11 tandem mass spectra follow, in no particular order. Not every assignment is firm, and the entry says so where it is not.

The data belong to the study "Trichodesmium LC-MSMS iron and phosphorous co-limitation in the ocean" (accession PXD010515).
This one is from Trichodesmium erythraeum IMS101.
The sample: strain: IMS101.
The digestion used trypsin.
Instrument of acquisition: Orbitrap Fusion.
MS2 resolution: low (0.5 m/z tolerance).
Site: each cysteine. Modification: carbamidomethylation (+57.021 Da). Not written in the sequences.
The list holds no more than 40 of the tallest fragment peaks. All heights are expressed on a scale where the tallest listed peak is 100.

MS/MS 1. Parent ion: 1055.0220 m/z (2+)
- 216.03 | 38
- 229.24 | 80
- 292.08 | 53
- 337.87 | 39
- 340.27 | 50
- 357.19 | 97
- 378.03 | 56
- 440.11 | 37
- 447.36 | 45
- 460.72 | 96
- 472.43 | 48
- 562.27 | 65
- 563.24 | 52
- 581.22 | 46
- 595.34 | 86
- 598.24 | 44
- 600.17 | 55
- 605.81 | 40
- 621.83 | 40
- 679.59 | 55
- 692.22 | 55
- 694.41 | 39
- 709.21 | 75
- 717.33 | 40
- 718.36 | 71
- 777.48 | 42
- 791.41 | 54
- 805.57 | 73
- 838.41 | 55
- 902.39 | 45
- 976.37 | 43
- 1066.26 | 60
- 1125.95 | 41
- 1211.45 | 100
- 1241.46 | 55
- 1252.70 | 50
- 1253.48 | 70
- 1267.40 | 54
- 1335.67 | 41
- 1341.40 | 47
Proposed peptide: (pyro)-QIIDQIYDTLLTFDDQGK
Confidence: 90%
Precursor mass error: -0.9 ppm
Peak labels:
- 216.03 | 38 [?]
- 229.24 | 80 [?]
- 292.08 | 53 [?]
- 337.87 | 39 [?]
- 340.27 | 50 [?]
- 357.19 | 97 [?]
- 378.03 | 56 [?]
- 440.11 | 37 [?]
- 447.36 | 45 [y4]
- 460.72 | 96 [?]
- 472.43 | 48 [?]
- 562.27 | 65 [y5]
- 563.24 | 52 [?]
- 581.22 | 46 [b5]
- 595.34 | 86 [?]
- 598.24 | 44 [?]
- 600.17 | 55 [?]
- 605.81 | 40 [?]
- 621.83 | 40 [?]
- 679.59 | 55 [?]
- 692.22 | 55 [?]
- 694.41 | 39 [b6]
- 709.21 | 75 [y6]
- 717.33 | 40 [?]
- 718.36 | 71 [?]
- 777.48 | 42 [?]
- 791.41 | 54 [?]
- 805.57 | 73 [?]
- 838.41 | 55 [?]
- 902.39 | 45 [?]
- 976.37 | 43 [?]
- 1066.26 | 60 [?]
- 1125.95 | 41 [?]
- 1211.45 | 100 [?]
- 1241.46 | 55 [?]
- 1252.70 | 50 [y11]
- 1253.48 | 70 [?]
- 1267.40 | 54 [?]
- 1335.67 | 41 [?]
- 1341.40 | 47 [?]

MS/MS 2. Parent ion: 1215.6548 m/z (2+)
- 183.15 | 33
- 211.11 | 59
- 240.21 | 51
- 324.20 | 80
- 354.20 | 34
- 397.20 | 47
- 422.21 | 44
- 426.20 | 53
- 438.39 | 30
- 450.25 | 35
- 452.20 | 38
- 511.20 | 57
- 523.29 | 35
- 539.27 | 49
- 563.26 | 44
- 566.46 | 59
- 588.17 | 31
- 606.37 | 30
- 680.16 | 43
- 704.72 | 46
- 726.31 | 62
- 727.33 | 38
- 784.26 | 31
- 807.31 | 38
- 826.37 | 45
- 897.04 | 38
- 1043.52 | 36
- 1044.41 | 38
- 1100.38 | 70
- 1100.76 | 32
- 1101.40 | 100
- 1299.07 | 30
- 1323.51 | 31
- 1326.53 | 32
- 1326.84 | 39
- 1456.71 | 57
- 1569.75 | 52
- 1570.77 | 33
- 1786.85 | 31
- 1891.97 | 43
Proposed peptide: IGEPAAPILLEILGSTEYSESIK
Confidence: 90%
Precursor mass error: +0.4 ppm
Peak labels:
- 183.15 | 33 [?]
- 211.11 | 59 [?]
- 240.21 | 51 [?]
- 324.20 | 80 [?]
- 354.20 | 34 [?]
- 397.20 | 47 [b4]
- 422.21 | 44 [?]
- 426.20 | 53 [?]
- 438.39 | 30 [?]
- 450.25 | 35 [b5-18]
- 452.20 | 38 [?]
- 511.20 | 57 [a6]
- 523.29 | 35 [?]
- 539.27 | 49 [b6]
- 563.26 | 44 [y5]
- 566.46 | 59 [?]
- 588.17 | 31 [?]
- 606.37 | 30 [?]
- 680.16 | 43 [?]
- 704.72 | 46 [?]
- 726.31 | 62 [y6]
- 727.33 | 38 [y6 M+1]
- 784.26 | 31 [?]
- 807.31 | 38 [?]
- 826.37 | 45 [?]
- 897.04 | 38 [?]
- 1043.52 | 36 [y9]
- 1044.41 | 38 [?]
- 1100.38 | 70 [y10]
- 1100.76 | 32 [?]
- 1101.40 | 100 [?]
- 1299.07 | 30 [?]
- 1323.51 | 31 [?]
- 1326.53 | 32 [?]
- 1326.84 | 39 [y12]
- 1456.71 | 57 [?]
- 1569.75 | 52 [?]
- 1570.77 | 33 [?]
- 1786.85 | 31 [?]
- 1891.97 | 43 [y17]

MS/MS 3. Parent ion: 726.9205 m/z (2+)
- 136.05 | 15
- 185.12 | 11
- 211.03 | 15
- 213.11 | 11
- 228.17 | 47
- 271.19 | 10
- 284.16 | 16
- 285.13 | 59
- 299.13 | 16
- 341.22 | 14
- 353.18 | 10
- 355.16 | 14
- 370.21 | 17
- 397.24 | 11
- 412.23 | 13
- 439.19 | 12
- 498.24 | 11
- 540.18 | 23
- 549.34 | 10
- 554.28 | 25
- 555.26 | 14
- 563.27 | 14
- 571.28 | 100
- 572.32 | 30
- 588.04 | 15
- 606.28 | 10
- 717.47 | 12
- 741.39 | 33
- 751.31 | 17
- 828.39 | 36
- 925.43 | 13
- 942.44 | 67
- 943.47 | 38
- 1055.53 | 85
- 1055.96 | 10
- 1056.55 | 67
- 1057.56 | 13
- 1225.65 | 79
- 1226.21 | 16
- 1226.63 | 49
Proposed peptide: VQGILNSGIPWLR
Confidence: 99%
Precursor mass error: +1.1 ppm
Peak labels:
- 136.05 | 15 [?]
- 185.12 | 11 [?]
- 211.03 | 15 [b2-17]
- 213.11 | 11 [?]
- 228.17 | 47 [b2]
- 271.19 | 10 [y2-17]
- 284.16 | 16 [?]
- 285.13 | 59 [b3]
- 299.13 | 16 [?]
- 341.22 | 14 [?]
- 353.18 | 10 [?]
- 355.16 | 14 [?]
- 370.21 | 17 [a4]
- 397.24 | 11 [?]
- 412.23 | 13 [?]
- 439.19 | 12 [?]
- 498.24 | 11 [?]
- 540.18 | 23 [?]
- 549.34 | 10 [?]
- 554.28 | 25 [y4-17]
- 555.26 | 14 [?]
- 563.27 | 14 [?]
- 571.28 | 100 [y4]
- 572.32 | 30 [y4 M+1]
- 588.04 | 15 [?]
- 606.28 | 10 [?]
- 717.47 | 12 [?]
- 741.39 | 33 [y6]
- 751.31 | 17 [b8-18]
- 828.39 | 36 [y7]
- 925.43 | 13 [y8-17]
- 942.44 | 67 [y8]
- 943.47 | 38 [y8 M+1]
- 1055.53 | 85 [y9]
- 1055.96 | 10 [?]
- 1056.55 | 67 [?]
- 1057.56 | 13 [?]
- 1225.65 | 79 [y11]
- 1226.21 | 16 [?]
- 1226.63 | 49 [?]

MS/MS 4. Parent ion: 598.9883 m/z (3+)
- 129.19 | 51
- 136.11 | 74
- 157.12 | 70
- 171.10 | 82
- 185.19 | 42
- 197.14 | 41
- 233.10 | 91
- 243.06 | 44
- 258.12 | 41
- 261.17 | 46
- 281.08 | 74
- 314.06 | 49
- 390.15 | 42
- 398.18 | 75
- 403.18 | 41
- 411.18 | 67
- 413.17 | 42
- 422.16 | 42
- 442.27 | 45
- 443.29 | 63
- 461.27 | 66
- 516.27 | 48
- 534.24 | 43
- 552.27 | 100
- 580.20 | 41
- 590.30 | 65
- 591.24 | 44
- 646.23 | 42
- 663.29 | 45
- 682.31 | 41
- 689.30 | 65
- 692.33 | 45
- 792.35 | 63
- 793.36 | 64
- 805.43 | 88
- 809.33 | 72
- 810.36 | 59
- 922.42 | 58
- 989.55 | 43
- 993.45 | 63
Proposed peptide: FLEAEVIALQEYLEK
Confidence: 99%
Precursor mass error: -1.1 ppm
Peak labels:
- 129.19 | 51 [?]
- 136.11 | 74 [imm(Y)]
- 157.12 | 70 [?]
- 171.10 | 82 [?]
- 185.19 | 42 [?]
- 197.14 | 41 [?]
- 233.10 | 91 [a2]
- 243.06 | 44 [b2-18]
- 258.12 | 41 [?]
- 261.17 | 46 [b2]
- 281.08 | 74 [?]
- 314.06 | 49 [?]
- 390.15 | 42 [b3]
- 398.18 | 75 [?]
- 403.18 | 41 [?]
- 411.18 | 67 [?]
- 413.17 | 42 [?]
- 422.16 | 42 [?]
- 442.27 | 45 [?]
- 443.29 | 63 [?]
- 461.27 | 66 [b4]
- 516.27 | 48 [?]
- 534.24 | 43 [?]
- 552.27 | 100 [y4]
- 580.20 | 41 [?]
- 590.30 | 65 [b5]
- 591.24 | 44 [?]
- 646.23 | 42 [?]
- 663.29 | 45 [?]
- 682.31 | 41 [?]
- 689.30 | 65 [b6]
- 692.33 | 45 [?]
- 792.35 | 63 [?]
- 793.36 | 64 [?]
- 805.43 | 88 [?]
- 809.33 | 72 [y6]
- 810.36 | 59 [?]
- 922.42 | 58 [y7]
- 989.55 | 43 [?]
- 993.45 | 63 [y8]

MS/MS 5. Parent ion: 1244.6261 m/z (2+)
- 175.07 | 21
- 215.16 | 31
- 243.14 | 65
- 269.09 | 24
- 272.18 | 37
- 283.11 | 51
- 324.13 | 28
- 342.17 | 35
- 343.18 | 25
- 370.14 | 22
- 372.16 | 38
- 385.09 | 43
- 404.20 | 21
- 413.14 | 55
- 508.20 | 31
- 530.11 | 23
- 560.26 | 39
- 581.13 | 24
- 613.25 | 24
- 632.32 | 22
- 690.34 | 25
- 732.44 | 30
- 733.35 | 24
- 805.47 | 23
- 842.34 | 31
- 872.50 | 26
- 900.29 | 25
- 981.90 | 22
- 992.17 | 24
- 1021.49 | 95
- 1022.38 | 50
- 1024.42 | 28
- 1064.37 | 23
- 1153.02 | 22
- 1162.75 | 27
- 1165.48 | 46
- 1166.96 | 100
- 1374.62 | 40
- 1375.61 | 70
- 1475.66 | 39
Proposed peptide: ELVAAPANSCTPITMAETAQTLAK
Confidence: 90%
Precursor mass error: +1.1 ppm
Peak labels:
- 175.07 | 21 [?]
- 215.16 | 31 [a2]
- 243.14 | 65 [b2]
- 269.09 | 24 [?]
- 272.18 | 37 [?]
- 283.11 | 51 [?]
- 324.13 | 28 [b3-18]
- 342.17 | 35 [b3]
- 343.18 | 25 [?]
- 370.14 | 22 [?]
- 372.16 | 38 [?]
- 385.09 | 43 [?]
- 404.20 | 21 [?]
- 413.14 | 55 [b4]
- 508.20 | 31 [?]
- 530.11 | 23 [?]
- 560.26 | 39 [y5]
- 581.13 | 24 [b6]
- 613.25 | 24 [y6-18]
- 632.32 | 22 [?]
- 690.34 | 25 [?]
- 732.44 | 30 [y7]
- 733.35 | 24 [?]
- 805.47 | 23 [?]
- 842.34 | 31 [?]
- 872.50 | 26 [?]
- 900.29 | 25 [?]
- 981.90 | 22 [?]
- 992.17 | 24 [?]
- 1021.49 | 95 [?]
- 1022.38 | 50 [?]
- 1024.42 | 28 [?]
- 1064.37 | 23 [?]
- 1153.02 | 22 [?]
- 1162.75 | 27 [?]
- 1165.48 | 46 [?]
- 1166.96 | 100 [?]
- 1374.62 | 40 [y13]
- 1375.61 | 70 [?]
- 1475.66 | 39 [y14]

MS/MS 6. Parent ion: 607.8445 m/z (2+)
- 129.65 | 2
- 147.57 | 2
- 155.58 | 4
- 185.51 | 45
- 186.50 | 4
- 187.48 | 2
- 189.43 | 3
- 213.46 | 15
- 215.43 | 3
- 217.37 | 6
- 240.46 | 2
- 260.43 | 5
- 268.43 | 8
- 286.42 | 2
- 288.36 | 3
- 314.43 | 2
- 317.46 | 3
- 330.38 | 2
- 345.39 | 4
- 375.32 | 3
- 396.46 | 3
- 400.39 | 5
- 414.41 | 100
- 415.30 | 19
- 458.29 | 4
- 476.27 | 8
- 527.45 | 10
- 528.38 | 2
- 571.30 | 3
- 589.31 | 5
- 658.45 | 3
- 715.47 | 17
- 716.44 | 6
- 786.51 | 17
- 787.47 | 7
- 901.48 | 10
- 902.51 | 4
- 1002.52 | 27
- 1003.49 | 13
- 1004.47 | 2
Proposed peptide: VITDAGMIPGIK
Confidence: 99%
Precursor mass error: +0.3 ppm
Peak labels:
- 129.65 | 2 [?]
- 147.57 | 2 [?]
- 155.58 | 4 [?]
- 185.51 | 45 [a2]
- 186.50 | 4 [?]
- 187.48 | 2 [?]
- 189.43 | 3 [?]
- 213.46 | 15 [b2]
- 215.43 | 3 [?]
- 217.37 | 6 [?]
- 240.46 | 2 [?]
- 260.43 | 5 [y2]
- 268.43 | 8 [?]
- 286.42 | 2 [a3]
- 288.36 | 3 [?]
- 314.43 | 2 [b3]
- 317.46 | 3 [y3]
- 330.38 | 2 [?]
- 345.39 | 4 [?]
- 375.32 | 3 [?]
- 396.46 | 3 [y4-18]
- 400.39 | 5 [?]
- 414.41 | 100 [y4]
- 415.30 | 19 [y4 M+1]
- 458.29 | 4 [?]
- 476.27 | 8 [?]
- 527.45 | 10 [y5]
- 528.38 | 2 [y5 M+1]
- 571.30 | 3 [?]
- 589.31 | 5 [?]
- 658.45 | 3 [y6]
- 715.47 | 17 [y7]
- 716.44 | 6 [y7 M+1]
- 786.51 | 17 [y8]
- 787.47 | 7 [y8 M+1]
- 901.48 | 10 [y9]
- 902.51 | 4 [y9 M+1]
- 1002.52 | 27 [y10]
- 1003.49 | 13 [y10 M+1]
- 1004.47 | 2 [?]

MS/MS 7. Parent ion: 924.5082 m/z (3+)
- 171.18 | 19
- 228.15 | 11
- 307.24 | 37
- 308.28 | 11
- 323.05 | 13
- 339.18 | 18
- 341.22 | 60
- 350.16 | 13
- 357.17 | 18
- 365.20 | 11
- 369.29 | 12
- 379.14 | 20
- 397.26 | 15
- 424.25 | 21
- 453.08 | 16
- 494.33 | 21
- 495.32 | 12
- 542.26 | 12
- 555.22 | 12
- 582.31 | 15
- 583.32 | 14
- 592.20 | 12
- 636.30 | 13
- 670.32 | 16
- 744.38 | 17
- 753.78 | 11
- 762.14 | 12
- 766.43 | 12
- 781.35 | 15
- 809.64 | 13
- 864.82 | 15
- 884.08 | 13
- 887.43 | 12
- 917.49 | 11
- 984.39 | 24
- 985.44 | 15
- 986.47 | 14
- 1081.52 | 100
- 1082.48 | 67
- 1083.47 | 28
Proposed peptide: EGIGIPEILESIVQLVPPPQDTIGEK
Confidence: 60%
Peak labels:
- 171.18 | 19 [?]
- 228.15 | 11 [?]
- 307.24 | 37 [?]
- 308.28 | 11 [?]
- 323.05 | 13 [?]
- 339.18 | 18 [b4-18]
- 341.22 | 60 [?]
- 350.16 | 13 [?]
- 357.17 | 18 [b4]
- 365.20 | 11 [?]
- 369.29 | 12 [?]
- 379.14 | 20 [?]
- 397.26 | 15 [?]
- 424.25 | 21 [?]
- 453.08 | 16 [?]
- 494.33 | 21 [?]
- 495.32 | 12 [?]
- 542.26 | 12 [?]
- 555.22 | 12 [?]
- 582.31 | 15 [?]
- 583.32 | 14 [?]
- 592.20 | 12 [?]
- 636.30 | 13 [?]
- 670.32 | 16 [?]
- 744.38 | 17 [?]
- 753.78 | 11 [?]
- 762.14 | 12 [?]
- 766.43 | 12 [?]
- 781.35 | 15 [?]
- 809.64 | 13 [?]
- 864.82 | 15 [?]
- 884.08 | 13 [?]
- 887.43 | 12 [y8]
- 917.49 | 11 [?]
- 984.39 | 24 [y9]
- 985.44 | 15 [y9 M+1]
- 986.47 | 14 [?]
- 1081.52 | 100 [y10]
- 1082.48 | 67 [y10 M+1]
- 1083.47 | 28 [?]

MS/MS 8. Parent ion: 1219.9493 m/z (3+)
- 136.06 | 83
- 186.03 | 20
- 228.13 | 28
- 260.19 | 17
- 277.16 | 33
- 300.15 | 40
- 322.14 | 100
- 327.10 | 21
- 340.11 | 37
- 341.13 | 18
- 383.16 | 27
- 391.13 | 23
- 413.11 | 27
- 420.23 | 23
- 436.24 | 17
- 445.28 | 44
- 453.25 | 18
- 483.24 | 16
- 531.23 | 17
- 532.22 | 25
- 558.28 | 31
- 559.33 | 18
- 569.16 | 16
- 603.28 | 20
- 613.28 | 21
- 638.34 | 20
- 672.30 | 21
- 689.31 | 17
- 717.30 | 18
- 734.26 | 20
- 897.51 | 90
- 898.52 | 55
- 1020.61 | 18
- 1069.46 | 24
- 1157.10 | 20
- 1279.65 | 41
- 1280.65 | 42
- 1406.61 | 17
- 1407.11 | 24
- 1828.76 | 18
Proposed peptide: SAYINANISPDTVSYIESHGTGTPLGDPIEINALK
Confidence: 90%
Precursor mass error: +1.4 ppm
Peak labels:
- 136.06 | 83 [imm(Y)]
- 186.03 | 20 [?]
- 228.13 | 28 [?]
- 260.19 | 17 [y2]
- 277.16 | 33 [?]
- 300.15 | 40 [?]
- 322.14 | 100 [b3]
- 327.10 | 21 [?]
- 340.11 | 37 [?]
- 341.13 | 18 [?]
- 383.16 | 27 [?]
- 391.13 | 23 [?]
- 413.11 | 27 [?]
- 420.23 | 23 [?]
- 436.24 | 17 [?]
- 445.28 | 44 [y4]
- 453.25 | 18 [?]
- 483.24 | 16 [?]
- 531.23 | 17 [b5-18]
- 532.22 | 25 [b5-17]
- 558.28 | 31 [y5]
- 559.33 | 18 [?]
- 569.16 | 16 [?]
- 603.28 | 20 [b6-17]
- 613.28 | 21 [?]
- 638.34 | 20 [?]
- 672.30 | 21 [?]
- 689.31 | 17 [?]
- 717.30 | 18 [b7-17 or b14^2]
- 734.26 | 20 [b7]
- 897.51 | 90 [y8]
- 898.52 | 55 [y8 M+1]
- 1020.61 | 18 [?]
- 1069.46 | 24 [y10]
- 1157.10 | 20 [?]
- 1279.65 | 41 [y12]
- 1280.65 | 42 [y12 M+1]
- 1406.61 | 17 [y27^2]
- 1407.11 | 24 [?]
- 1828.76 | 18 [?]

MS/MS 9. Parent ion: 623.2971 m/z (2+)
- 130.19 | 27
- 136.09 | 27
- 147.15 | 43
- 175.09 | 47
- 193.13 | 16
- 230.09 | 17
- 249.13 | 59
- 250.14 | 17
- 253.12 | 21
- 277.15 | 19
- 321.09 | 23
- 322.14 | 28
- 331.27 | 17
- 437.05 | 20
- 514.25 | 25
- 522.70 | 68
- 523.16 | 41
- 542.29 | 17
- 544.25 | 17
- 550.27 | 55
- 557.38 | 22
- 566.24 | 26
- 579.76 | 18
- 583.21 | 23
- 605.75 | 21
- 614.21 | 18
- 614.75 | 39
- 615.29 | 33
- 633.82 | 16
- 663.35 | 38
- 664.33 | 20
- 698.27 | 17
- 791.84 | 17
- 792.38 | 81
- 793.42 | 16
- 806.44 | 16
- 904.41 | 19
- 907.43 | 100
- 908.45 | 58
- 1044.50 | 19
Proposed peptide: SNHDEIFLDR
Confidence: 99%
Precursor mass error: +0.9 ppm
Peak labels:
- 130.19 | 27 [?]
- 136.09 | 27 [?]
- 147.15 | 43 [?]
- 175.09 | 47 [y1]
- 193.13 | 16 [?]
- 230.09 | 17 [?]
- 249.13 | 59 [?]
- 250.14 | 17 [?]
- 253.12 | 21 [?]
- 277.15 | 19 [?]
- 321.09 | 23 [b3-18]
- 322.14 | 28 [b3-17]
- 331.27 | 17 [?]
- 437.05 | 20 [b4-17]
- 514.25 | 25 [?]
- 522.70 | 68 [y8^2]
- 523.16 | 41 [?]
- 542.29 | 17 [?]
- 544.25 | 17 [?]
- 550.27 | 55 [y4]
- 557.38 | 22 [?]
- 566.24 | 26 [b5-17]
- 579.76 | 18 [y9^2]
- 583.21 | 23 [b5]
- 605.75 | 21 [?]
- 614.21 | 18 [?]
- 614.75 | 39 [p-18^2]
- 615.29 | 33 [?]
- 633.82 | 16 [?]
- 663.35 | 38 [y5]
- 664.33 | 20 [y5 M+1]
- 698.27 | 17 [?]
- 791.84 | 17 [?]
- 792.38 | 81 [y6]
- 793.42 | 16 [y6 M+1]
- 806.44 | 16 [?]
- 904.41 | 19 [?]
- 907.43 | 100 [y7]
- 908.45 | 58 [y7 M+1]
- 1044.50 | 19 [y8]

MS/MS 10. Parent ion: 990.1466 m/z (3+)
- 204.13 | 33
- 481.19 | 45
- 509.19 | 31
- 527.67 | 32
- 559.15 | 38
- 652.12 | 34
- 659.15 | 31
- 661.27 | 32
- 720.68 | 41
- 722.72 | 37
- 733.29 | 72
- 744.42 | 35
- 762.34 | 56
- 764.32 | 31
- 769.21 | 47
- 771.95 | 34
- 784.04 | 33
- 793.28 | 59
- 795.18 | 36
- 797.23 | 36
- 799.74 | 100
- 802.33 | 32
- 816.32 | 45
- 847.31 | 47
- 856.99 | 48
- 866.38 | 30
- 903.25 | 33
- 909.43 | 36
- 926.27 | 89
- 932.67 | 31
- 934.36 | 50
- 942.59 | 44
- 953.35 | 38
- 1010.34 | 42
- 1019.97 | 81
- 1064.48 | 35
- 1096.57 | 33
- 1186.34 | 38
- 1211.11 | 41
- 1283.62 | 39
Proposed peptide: SDHGPVVMEVNSSPGLEGIETATGVDVSGK
Confidence: 60%
Peak labels:
- 204.13 | 33 [y2]
- 481.19 | 45 [?]
- 509.19 | 31 [?]
- 527.67 | 32 [?]
- 559.15 | 38 [?]
- 652.12 | 34 [?]
- 659.15 | 31 [?]
- 661.27 | 32 [y7]
- 720.68 | 41 [?]
- 722.72 | 37 [?]
- 733.29 | 72 [?]
- 744.42 | 35 [?]
- 762.34 | 56 [y8]
- 764.32 | 31 [?]
- 769.21 | 47 [?]
- 771.95 | 34 [?]
- 784.04 | 33 [?]
- 793.28 | 59 [?]
- 795.18 | 36 [?]
- 797.23 | 36 [?]
- 799.74 | 100 [?]
- 802.33 | 32 [?]
- 816.32 | 45 [?]
- 847.31 | 47 [?]
- 856.99 | 48 [?]
- 866.38 | 30 [?]
- 903.25 | 33 [?]
- 909.43 | 36 [?]
- 926.27 | 89 [?]
- 932.67 | 31 [?]
- 934.36 | 50 [y10]
- 942.59 | 44 [?]
- 953.35 | 38 [b19^2]
- 1010.34 | 42 [?]
- 1019.97 | 81 [?]
- 1064.48 | 35 [?]
- 1096.57 | 33 [?]
- 1186.34 | 38 [?]
- 1211.11 | 41 [?]
- 1283.62 | 39 [?]

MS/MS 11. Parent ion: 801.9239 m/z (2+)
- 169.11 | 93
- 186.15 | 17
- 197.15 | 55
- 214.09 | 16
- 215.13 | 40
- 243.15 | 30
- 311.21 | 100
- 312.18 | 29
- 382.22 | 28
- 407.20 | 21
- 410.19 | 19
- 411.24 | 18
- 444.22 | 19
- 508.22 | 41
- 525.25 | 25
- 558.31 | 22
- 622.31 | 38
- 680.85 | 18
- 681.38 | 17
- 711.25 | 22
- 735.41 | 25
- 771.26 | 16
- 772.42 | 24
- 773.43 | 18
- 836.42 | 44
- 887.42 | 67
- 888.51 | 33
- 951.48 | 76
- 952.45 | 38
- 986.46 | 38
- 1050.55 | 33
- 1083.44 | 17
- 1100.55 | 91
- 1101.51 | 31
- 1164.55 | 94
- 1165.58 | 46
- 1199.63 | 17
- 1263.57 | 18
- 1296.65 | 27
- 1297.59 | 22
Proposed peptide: LEPVNVDTLNTM(ox)LK
Confidence: 99%
Precursor mass error: -0.1 ppm
Peak labels:
- 169.11 | 93 [?]
- 186.15 | 17 [?]
- 197.15 | 55 [?]
- 214.09 | 16 [?]
- 215.13 | 40 [a2]
- 243.15 | 30 [b2]
- 311.21 | 100 [?]
- 312.18 | 29 [?]
- 382.22 | 28 [?]
- 407.20 | 21 [y3]
- 410.19 | 19 [?]
- 411.24 | 18 [?]
- 444.22 | 19 [?]
- 508.22 | 41 [y4]
- 525.25 | 25 [a5]
- 558.31 | 22 [?]
- 622.31 | 38 [y5]
- 680.85 | 18 [y12^2]
- 681.38 | 17 [?]
- 711.25 | 22 [?]
- 735.41 | 25 [y6]
- 771.26 | 16 [?]
- 772.42 | 24 [?]
- 773.43 | 18 [?]
- 836.42 | 44 [y7]
- 887.42 | 67 [?]
- 888.51 | 33 [?]
- 951.48 | 76 [y8]
- 952.45 | 38 [y8 M+1]
- 986.46 | 38 [?]
- 1050.55 | 33 [y9]
- 1083.44 | 17 [?]
- 1100.55 | 91 [?]
- 1101.51 | 31 [?]
- 1164.55 | 94 [y10]
- 1165.58 | 46 [y10 M+1]
- 1199.63 | 17 [?]
- 1263.57 | 18 [y11]
- 1296.65 | 27 [?]
- 1297.59 | 22 [?]